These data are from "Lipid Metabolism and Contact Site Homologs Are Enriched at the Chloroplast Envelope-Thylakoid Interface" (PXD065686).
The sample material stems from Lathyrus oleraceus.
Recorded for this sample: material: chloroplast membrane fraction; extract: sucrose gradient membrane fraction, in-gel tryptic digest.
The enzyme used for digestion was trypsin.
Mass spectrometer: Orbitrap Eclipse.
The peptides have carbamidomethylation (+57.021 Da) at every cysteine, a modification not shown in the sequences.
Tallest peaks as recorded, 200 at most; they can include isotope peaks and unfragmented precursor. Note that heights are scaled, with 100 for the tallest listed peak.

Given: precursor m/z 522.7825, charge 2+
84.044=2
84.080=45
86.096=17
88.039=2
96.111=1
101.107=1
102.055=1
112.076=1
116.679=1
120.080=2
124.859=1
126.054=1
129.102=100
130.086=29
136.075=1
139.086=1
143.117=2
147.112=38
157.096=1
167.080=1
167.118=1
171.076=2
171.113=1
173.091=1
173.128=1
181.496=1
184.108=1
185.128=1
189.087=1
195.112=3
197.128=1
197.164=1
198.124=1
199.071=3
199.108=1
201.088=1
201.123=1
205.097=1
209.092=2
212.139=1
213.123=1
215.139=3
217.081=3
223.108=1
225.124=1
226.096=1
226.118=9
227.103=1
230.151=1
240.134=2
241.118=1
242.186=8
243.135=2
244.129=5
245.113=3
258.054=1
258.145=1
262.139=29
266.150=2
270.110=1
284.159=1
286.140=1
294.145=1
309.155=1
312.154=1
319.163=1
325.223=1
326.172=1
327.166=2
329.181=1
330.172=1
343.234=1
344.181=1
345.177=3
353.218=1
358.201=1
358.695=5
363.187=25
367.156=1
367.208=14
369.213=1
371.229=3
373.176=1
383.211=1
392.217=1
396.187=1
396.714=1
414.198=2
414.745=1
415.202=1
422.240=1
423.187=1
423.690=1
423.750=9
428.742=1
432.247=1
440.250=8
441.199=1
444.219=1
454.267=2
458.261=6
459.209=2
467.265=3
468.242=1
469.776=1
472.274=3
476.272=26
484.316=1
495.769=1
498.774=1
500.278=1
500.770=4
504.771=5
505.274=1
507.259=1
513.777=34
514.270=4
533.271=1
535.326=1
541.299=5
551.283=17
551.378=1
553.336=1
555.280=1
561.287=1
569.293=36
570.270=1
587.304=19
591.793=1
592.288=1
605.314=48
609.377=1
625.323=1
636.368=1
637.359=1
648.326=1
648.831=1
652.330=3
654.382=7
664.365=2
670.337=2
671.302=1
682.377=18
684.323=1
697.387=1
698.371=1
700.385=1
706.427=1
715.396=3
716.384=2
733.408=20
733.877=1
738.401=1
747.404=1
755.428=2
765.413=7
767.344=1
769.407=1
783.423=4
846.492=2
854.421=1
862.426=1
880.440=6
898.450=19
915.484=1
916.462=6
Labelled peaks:
84.044 a(1)+
84.080 imm. K-NH3
86.096 imm. L/I
88.039 imm. D
101.107 imm. K
102.055 imm. E
129.102 y(1)-H2O+
130.086 y(1)-NH3+
147.112 y(1)+
171.076 a(2)+
173.128 int SL-CO
189.087 int TD-CO
197.128 int LT-H2O
199.071 b(2)+
201.123 int SL
215.139 int LT
217.081 int TD
225.124 int EL-H2O
230.151 int KE-CO
240.134 int KE-H2O
242.186 int LK
243.135 int EL
244.129 y(2)-H2O+
245.113 y(2)-NH3+
258.145 int KE
262.139 y(2)+
284.159 a(3)+
294.145 b(3)-H2O+
312.154 b(3)+
326.172 int ELT-H2O
344.181 int ELT
345.177 y(3)-H2O+
353.218 int LKE-H2O
358.201 y(6)-H2O++
358.695 y(6)-NH3++
363.187 y(3)+
367.208 y(6)++
371.229 int LKE
383.211 b(7)-H2O++
392.217 b(7)++
414.745 y(7)-H2O++
422.240 b(4)-H2O+
423.750 y(7)++
440.250 b(4)+
458.261 y(4)-H2O+
459.209 int ELTD
467.265 y(8)++
472.274 int KELT
476.272 y(4)+
484.316 int LKEL
513.777 prec-H2O++
514.270 prec-NH3++
541.299 a(5)+
551.283 b(5)-H2O+
569.293 b(5)+
587.304 y(5)-H2O+
605.314 y(5)+
654.382 a(6)+
664.365 b(6)-H2O+
682.377 b(6)+
715.396 y(6)-H2O+
716.384 y(6)-NH3+
733.408 y(6)+
755.428 a(7)+
765.413 b(7)-H2O+
783.423 b(7)+
846.492 y(7)+
880.440 b(8)-H2O+
898.450 b(8)+
Interpretation: [Gln->pyro-Glu]-QSLKELTDK
ID confidence: very strong
PTMs: cyclisation to pyroglutamate on the N-terminus
Error: +0.5 ppm
Matched intensity: 86%
Protein's organism: Pisum sativum
Neutral mass: 1043.550 Da
Stretches of unproven order: none